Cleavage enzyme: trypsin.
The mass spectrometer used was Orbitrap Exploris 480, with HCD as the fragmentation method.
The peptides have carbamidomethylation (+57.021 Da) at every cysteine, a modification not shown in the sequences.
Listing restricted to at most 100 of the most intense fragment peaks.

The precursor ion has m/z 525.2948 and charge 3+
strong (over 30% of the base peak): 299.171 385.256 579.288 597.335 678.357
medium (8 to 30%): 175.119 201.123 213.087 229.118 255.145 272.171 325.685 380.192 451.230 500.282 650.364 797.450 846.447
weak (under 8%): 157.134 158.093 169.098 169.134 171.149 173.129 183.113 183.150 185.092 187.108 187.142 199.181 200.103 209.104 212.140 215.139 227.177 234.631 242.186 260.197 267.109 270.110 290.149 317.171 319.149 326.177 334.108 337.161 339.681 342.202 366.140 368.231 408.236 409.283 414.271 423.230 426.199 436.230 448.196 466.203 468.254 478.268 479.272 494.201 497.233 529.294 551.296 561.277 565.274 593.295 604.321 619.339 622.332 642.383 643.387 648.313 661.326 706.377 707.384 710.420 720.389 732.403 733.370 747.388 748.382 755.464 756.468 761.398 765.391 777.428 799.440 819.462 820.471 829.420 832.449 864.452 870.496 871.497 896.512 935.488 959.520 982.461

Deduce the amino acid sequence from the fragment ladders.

With a charge of 3+, the precursor at m/z 525.2948 amounts to 1572.863 Da as a neutral molecule.

y ladder, starting at 19.018 for water plus a proton, read from the C-terminus:
y1 175.119: +156.101 = R
y2 272.171: +97.052 = P
y3 385.256: +113.085 = L/I
y4 500.282: +115.026 = D
y5 597.335: +97.053 = P
y6 710.420: +113.085 = L/I
y7 797.450: +87.030 = S
y8 896.512: +99.062 = V
Interval from the last y ion to the full peptide (MH+): 677.36 = an open gap

b ions in order from the N-terminus, measured from a proton (1.007):
b ion 380.192: +379.185 = an open gap
b ion 451.230: +71.038 = A
b ion 579.288: +128.058 = Q
b ion 678.357: +99.069 = V
b ion 777.428: +99.071 = V
b ion 864.452: +87.024 = S

The steps fix (379.185 Da)AQVVSLPDLPR, where a mass stands for residues that they leave open. Any L could be I.

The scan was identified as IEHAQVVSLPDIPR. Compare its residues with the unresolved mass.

IEH weighs 379.186, for the gap of 379.185.
Whole peptide: calculated 1572.862 Da, measured 1572.863.

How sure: 0.99
Annotated peaks: 158.093 is y(1)-NH3 | 169.098 is VS-H2O internal | 173.129 is SL-CO internal | 175.119 is y(1) | 183.113 is SL-H2O internal | 185.092 is PD-CO internal | 187.108 is VS internal | 200.103 is AQ internal | 201.123 is SL internal | 209.104 is HA internal | 213.087 is PD internal | 215.139 is a(2) | 255.145 is y(2)-NH3 | 267.109 is EH internal | 272.171 is y(2) | 290.149 is b(5)^2+ | 299.171 is y(5)^2+ | 337.161 is HAQ internal | 339.681 is b(6)^2+ | 368.231 is y(3)-NH3 | 380.192 is b(3) | 385.256 is y(3) | 436.230 is HAQV internal | 451.230 is b(4) | 466.203 is EHAQ internal | 500.282 is y(4) | 551.296 is a(5) | 561.277 is b(5)-H2O | 579.288 is b(5) | 597.335 is y(5) | 650.364 is a(6) | 661.326 is b(6)-NH3 | 678.357 is b(6) | 710.420 is y(6) | 777.428 is b(7) | 797.450 is y(7) | 846.447 is b(8)-H2O | 864.452 is b(8) | 896.512 is y(8)
Probably mixed in: IDLIDAM[+15.9949]IK, charge 2, m/z 524.29; its peaks: 229.118 is b(2) | 260.197 is y(2) | 342.202 is b(3) | 478.268 is y(4) | 593.295 is y(5) | 706.377 is y(6) | 819.462 is y(7)